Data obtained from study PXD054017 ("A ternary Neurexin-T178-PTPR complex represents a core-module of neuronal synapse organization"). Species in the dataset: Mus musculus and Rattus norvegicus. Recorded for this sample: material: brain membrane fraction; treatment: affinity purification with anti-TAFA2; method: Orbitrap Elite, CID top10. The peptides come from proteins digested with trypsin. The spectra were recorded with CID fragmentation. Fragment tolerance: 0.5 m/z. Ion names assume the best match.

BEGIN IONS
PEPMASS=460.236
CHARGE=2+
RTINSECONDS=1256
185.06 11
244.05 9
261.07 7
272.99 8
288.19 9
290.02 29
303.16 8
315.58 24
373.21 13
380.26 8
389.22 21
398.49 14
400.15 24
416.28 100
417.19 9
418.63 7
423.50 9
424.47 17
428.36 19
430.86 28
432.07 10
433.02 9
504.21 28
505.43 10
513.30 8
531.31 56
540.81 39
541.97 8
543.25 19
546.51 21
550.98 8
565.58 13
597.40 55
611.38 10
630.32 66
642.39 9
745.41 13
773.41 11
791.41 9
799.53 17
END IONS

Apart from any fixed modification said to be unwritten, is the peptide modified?
Yes, specifically carbamidomethylation on C1.

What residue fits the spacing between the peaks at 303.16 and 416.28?
The residue matching the gap of 113.12 is leucine or isoleucine (L/I), residue mass 113.08.

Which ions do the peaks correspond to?
303.16 y2 +RK, 416.28 y3 +I, 531.31 y4 +D, 380.26 y6++ +DI, 389.22 b3 +C[Carbamidomethyl]DI, 504.21 b4 +D, 773.41 b6 +IR, 513.30 y4-H2O, 745.41 a6, 417.19 y3 isotope

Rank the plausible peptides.
C[Carbamidomethyl]DIDIRK (confidence 85%)

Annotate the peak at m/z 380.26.
The m/z 380.26 peak is y6++, meaning the last 6 residues (DIDIRK), charge 2+.